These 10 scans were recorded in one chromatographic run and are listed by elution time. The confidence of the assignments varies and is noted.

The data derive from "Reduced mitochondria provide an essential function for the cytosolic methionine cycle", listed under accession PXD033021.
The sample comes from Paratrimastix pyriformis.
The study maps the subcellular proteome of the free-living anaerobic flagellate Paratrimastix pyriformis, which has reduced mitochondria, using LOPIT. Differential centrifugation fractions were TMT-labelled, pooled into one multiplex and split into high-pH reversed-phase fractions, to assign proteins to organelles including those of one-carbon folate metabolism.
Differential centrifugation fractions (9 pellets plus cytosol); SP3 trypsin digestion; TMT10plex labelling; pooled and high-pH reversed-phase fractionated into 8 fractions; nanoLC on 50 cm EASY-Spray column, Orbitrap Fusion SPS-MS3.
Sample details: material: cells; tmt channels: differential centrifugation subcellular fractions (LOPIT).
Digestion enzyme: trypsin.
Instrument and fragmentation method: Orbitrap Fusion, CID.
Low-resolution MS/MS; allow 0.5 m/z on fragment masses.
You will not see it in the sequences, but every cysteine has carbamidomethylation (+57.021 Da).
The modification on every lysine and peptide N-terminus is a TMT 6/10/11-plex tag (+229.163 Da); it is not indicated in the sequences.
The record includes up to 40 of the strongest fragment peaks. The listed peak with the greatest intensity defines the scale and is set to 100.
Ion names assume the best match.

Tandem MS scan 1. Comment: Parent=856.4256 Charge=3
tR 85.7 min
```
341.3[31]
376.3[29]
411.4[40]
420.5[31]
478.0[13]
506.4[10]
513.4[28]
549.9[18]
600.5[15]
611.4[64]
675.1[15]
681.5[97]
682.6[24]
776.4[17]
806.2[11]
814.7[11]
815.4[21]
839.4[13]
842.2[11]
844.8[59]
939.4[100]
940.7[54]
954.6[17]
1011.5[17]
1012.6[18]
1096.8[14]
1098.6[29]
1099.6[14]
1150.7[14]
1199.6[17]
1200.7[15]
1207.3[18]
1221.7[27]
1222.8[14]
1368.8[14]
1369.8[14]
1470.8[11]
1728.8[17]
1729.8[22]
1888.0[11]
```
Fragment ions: 376.3 is y1, 513.4 is y2, 681.5 is y4, 341.3 is y4^2, 839.4 is y6, 420.5 is y6^2, 954.6 is y7, 478.0 is y7^2, 1011.5 is y8, 506.4 is y8^2, 1098.6 is y9, 549.9 is y9^2, 1199.6 is y10, 600.5 is y10^2, 815.4 is y14^2, 776.4 is b5, 939.4 is b6, 1150.7 is b8, 1221.7 is b9, 611.4 is b9^2, 1368.8 is b10, 1728.8 is b14, 1096.8 is b19^2, 682.6 is y4 iso1, 1099.6 is y9 iso1, 1200.7 is y10 iso1, 1222.8 is b9 iso1, 1369.8 is b10 iso1, 1729.8 is b14 iso1
Rank 1: VGCETYPNAFTSGN(deam)GTPAHK [very strong, 99%]
Chemical formula: C106[13C]8H173N27[15N]2O36S
Calculated monoisotopic mass: 2566.2528 Da
Mass error: +0.9 ppm
Explained intensity: 75%
Backbone bonds with an ion: 12 of 19
Protein's organism: Paratrimastix pyriformis
Precursor neutral mass: 2566.255 Da

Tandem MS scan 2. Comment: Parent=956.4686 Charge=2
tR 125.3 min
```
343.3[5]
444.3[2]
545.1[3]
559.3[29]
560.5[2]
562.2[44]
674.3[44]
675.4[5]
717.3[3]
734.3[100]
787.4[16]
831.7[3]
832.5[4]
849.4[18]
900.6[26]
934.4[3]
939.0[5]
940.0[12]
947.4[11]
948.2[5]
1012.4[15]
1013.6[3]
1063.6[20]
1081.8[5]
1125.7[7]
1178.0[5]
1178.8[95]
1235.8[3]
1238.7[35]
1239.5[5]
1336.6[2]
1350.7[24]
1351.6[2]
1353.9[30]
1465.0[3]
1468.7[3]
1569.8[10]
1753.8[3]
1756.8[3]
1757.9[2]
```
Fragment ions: 562.2 is y4, 734.3 is y6, 849.4 is y7, 1012.4 is y8, 1125.7 is y9, 1238.7 is y10, 1353.9 is y11, 1468.7 is y12, 1569.8 is y13, 343.3 is b1, 444.3 is b2, 559.3 is b3, 674.3 is b4, 787.4 is b5, 900.6 is b6, 1063.6 is b7, 1178.8 is b8, 1235.8 is b9, 1350.7 is b10, 1465.0 is b11, 717.3 is y6-NH3, 832.5 is y7-NH3, 1336.6 is y11-NH3, 947.4 is prec-H2O^2, 675.4 is b4 iso1, 1013.6 is y8 iso1, 1239.5 is y10 iso1, 1351.6 is b10 iso1
Rank 1: LTDDLIYN(deam)GDNWSR [very strong, 99%]
Chemical formula: C81[13C]4H127N20[15N]O29
Calculated monoisotopic mass: 1910.9213 Da
Mass error: +0.7 ppm
Explained intensity: 91%
Backbone bonds with an ion: 11 of 13
Protein's organism: Paratrimastix pyriformis
Precursor neutral mass: 1910.923 Da

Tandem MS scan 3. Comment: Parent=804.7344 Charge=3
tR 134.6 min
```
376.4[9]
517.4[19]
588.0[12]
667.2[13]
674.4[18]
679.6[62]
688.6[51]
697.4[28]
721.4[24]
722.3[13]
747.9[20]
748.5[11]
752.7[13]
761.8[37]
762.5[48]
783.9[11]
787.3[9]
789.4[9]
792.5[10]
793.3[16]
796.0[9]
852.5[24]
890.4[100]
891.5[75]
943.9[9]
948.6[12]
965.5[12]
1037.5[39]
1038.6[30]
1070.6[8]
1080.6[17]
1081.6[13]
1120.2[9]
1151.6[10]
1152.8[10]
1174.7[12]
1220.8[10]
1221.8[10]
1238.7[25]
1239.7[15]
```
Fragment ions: 890.4 is y7, 1037.5 is y8, 1174.7 is y9, 588.0 is y9^2, 667.2 is y11^2, 721.4 is b5, 852.5 is b6, 965.5 is b7, 1080.6 is b8, 1151.6 is b9, 1238.7 is b10, 688.6 is b11^2, 761.8 is b12^2, 948.6 is b15^2, 679.6 is b11-H2O^2, 517.4 is y4 or b3-H2O, 722.3 is b5 iso1, 1038.6 is y8 iso1, 1081.6 is b8 iso1, 1239.7 is b10 iso1
Rank 1: GFTSVMIDASHFPFEENVR [very strong, 99%]
Chemical formula: C106[13C]4H163N26[15N]O32S
Calculated monoisotopic mass: 2411.1783 Da
Mass error: +1.3 ppm
Explained intensity: 61%
Backbone bonds with an ion: 9 of 18
Protein's organism: Paratrimastix pyriformis
Precursor neutral mass: 2411.181 Da
Peptide ends: one end was not made by the enzyme

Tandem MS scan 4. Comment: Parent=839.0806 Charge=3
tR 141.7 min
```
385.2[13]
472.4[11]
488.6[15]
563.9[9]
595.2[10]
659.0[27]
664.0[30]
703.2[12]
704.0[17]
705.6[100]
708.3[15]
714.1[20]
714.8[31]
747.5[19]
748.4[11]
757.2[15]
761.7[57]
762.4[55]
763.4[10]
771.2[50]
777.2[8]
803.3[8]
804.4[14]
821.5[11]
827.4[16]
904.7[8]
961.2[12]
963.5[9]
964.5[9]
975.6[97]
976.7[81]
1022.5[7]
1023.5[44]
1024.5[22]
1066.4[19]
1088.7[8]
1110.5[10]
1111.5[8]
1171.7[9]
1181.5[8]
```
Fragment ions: 385.2 is y3, 472.4 is y4, 963.5 is y8, 1110.5 is y9, 1181.5 is y10, 1023.5 is b7, 703.2 is b11^2, 1022.5 is b16^2, 1066.4 is b17^2, 659.0 is b10-H2O^2, 803.3 is y7 or y14^2, 1024.5 is b7 iso1, 1111.5 is y9 iso1
Rank 1: ESSYVN(deam)IPTIAFCDTDSPLR [moderate, 75%] or anything else [very weak, 25%]
Precursor neutral mass: 2514.220 Da

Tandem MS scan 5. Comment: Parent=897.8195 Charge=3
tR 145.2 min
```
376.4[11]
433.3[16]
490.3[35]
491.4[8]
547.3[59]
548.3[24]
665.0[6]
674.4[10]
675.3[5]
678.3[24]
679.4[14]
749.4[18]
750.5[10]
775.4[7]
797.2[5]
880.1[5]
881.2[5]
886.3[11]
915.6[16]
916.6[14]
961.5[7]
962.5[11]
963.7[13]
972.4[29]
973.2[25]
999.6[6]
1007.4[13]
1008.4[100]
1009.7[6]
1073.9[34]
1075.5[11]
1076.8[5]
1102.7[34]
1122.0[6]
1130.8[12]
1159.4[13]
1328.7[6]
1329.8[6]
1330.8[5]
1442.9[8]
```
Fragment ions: 376.4 is y1, 433.3 is y2, 490.3 is y3, 547.3 is y4, 678.3 is y5, 749.4 is y6, 1009.7 is y20^2, 674.4 is b4, 775.4 is b5, 961.5 is b7, 1075.5 is b9, 1328.7 is b12, 665.0 is b12^2, 880.1 is b16^2, 972.4 is b18^2, 1007.4 is b19^2, 915.6 is b17^2 or y8-H2O, 491.4 is y3 iso1, 548.3 is y4 iso1, 675.3 is b4 iso1, 679.4 is y5 iso1, 750.5 is y6 iso1
Rank 1: MTIVTN(deam)AGGPGVLTTDALAMGGGK [strong, 85%] or anything else [very weak, 15%]
Chemical formula: C110[13C]8H201N27[15N]2O37S2
Calculated monoisotopic mass: 2690.4389 Da
Mass error: -0.8 ppm
Explained intensity: 52%
Backbone bonds with an ion: 12 of 23
Protein's organism: Paratrimastix pyriformis
Precursor neutral mass: 2690.437 Da

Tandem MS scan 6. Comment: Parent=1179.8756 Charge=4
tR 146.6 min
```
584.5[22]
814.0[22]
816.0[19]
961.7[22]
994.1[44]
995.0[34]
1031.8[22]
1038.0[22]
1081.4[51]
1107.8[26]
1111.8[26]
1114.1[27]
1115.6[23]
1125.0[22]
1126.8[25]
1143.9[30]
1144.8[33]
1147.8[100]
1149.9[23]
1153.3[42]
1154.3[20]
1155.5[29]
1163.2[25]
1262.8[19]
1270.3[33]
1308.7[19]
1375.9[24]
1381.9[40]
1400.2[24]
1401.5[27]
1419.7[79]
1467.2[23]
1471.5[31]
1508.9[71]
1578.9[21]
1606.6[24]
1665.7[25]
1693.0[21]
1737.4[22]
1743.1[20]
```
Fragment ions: -
Rank 1: no peptide assigned
Precursor neutral mass: 4715.473 Da

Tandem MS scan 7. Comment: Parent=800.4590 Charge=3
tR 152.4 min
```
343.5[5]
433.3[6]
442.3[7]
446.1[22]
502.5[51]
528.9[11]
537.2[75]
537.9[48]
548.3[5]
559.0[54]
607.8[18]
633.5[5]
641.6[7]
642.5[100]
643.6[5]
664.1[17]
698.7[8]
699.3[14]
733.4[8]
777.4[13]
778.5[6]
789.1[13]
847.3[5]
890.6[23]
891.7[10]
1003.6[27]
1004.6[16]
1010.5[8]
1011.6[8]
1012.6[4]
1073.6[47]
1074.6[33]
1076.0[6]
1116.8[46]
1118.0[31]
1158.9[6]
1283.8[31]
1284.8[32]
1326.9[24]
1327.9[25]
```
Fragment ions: 433.3 is y2, 548.3 is y3, 733.4 is y5, 847.3 is y6, 1073.6 is y8, 537.2 is y8^2, 1283.8 is y10, 642.5 is y10^2, 699.3 is y11^2, 777.4 is b5, 890.6 is b6, 446.1 is b6^2, 1003.6 is b7, 502.5 is b7^2, 1116.8 is b8, 559.0 is b8^2, 607.8 is b9^2, 1326.9 is b10, 664.1 is b10^2, 633.5 is y10-H2O^2, 778.5 is b5 iso1, 891.7 is b6 iso1, 1004.6 is b7 iso1, 1074.6 is y8 iso1, 1118.0 is b8 iso1
Rank 1: VYGDILLLPIPENGQN(deam)GK [strong, 95%]
Chemical formula: C104[13C]8H181N23[15N]2O32
Calculated monoisotopic mass: 2398.3514 Da
Mass error: +1.6 ppm
Explained intensity: 78%
Backbone bonds with an ion: 10 of 17
Protein's organism: Paratrimastix pyriformis
Precursor neutral mass: 2398.355 Da

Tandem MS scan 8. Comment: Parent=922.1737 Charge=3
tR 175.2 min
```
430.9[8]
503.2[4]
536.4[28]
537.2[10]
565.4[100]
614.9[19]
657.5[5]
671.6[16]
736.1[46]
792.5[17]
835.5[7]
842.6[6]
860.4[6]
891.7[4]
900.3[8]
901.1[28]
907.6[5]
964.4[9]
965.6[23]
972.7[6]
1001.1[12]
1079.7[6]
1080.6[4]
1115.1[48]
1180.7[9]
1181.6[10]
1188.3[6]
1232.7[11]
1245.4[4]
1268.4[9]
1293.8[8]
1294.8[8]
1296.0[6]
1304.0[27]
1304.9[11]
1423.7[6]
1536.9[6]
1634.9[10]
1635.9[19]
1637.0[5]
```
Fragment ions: 536.4 is y4, 835.5 is y7, 964.4 is y8, 1079.7 is y9, 1180.7 is y10, 1293.8 is y11, 1634.9 is y14, 503.2 is b3, 430.9 is b4^2, 565.4 is b7^2, 614.9 is b8^2, 671.6 is b9^2, 736.1 is b10^2, 792.5 is b11^2, 900.3 is b13^2, 842.6 is b4-H2O, 891.7 is b13-H2O^2, 537.2 is y4 iso1, 1080.6 is y9 iso1
Rank 1: AAMKPGDVLELTDEALDFLTR via the M+1 peak [very strong, 99%]
Chemical formula: C117[13C]8H205N27[15N]2O38S
Calculated monoisotopic mass: 2762.4930 Da
Explained intensity: 55%
Backbone bonds with an ion: 11 of 20
Protein's organism: Paratrimastix pyriformis
Precursor neutral mass: 2763.499 Da (M+1 peak)

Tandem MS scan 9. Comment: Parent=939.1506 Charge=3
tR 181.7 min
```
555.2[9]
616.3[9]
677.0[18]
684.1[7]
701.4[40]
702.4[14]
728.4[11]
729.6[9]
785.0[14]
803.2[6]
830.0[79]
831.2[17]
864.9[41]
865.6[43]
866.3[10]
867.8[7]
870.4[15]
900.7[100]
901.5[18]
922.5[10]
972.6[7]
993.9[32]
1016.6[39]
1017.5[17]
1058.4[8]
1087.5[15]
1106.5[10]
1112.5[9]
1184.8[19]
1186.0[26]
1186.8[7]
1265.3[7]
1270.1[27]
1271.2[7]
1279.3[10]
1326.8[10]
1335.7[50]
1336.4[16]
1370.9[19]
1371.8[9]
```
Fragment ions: 701.4 is y6, 1016.6 is y9, 1087.5 is y10, 728.4 is b5, 972.6 is b7, 1184.8 is b9, 1370.9 is b11, 864.9 is b15^2, 900.7 is b16^2, 993.9 is b18^2, 1058.4 is b19^2, 1106.5 is b20^2, 1186.0 is b22^2, 1335.7 is b24^2, 785.0 is b13-H2O^2, 702.4 is y6 iso1, 1017.5 is y9 iso1, 1371.8 is b11 iso1
Rank 1: LQGEAPFLVSVSEAAAGEEPASWIQ [strong, 90%]
Chemical formula: C124[13C]4H196N29[15N]O41
Calculated monoisotopic mass: 2814.4279 Da
Mass error: +0.7 ppm
Explained intensity: 57%
Backbone bonds with an ion: 11 of 24
Protein's organism: Paratrimastix pyriformis
Precursor neutral mass: 2814.430 Da
Peptide ends: one end was not made by the enzyme

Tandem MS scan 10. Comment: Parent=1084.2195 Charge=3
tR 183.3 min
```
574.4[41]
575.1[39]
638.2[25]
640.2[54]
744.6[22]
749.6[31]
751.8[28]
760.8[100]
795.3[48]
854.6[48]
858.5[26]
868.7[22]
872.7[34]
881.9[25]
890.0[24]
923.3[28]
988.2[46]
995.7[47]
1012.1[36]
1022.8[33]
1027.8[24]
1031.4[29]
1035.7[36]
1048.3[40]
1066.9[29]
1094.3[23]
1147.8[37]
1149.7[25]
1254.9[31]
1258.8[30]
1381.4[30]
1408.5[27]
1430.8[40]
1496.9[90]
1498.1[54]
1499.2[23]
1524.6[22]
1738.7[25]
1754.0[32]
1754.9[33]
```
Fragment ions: 638.2 is y3, 1496.9 is y11, 1147.8 is b8, 1754.0 is b13, 868.7 is b13-H2O^2, 1498.1 is y11 iso1, 1754.9 is b13 iso1
Rank 1: ITWTAMDVMQLSFPDQQFSGVFDK via the M+1 peak [weak, 60%] or anything else [weak, 40%]
Precursor neutral mass: 3249.637 Da (M+1 peak)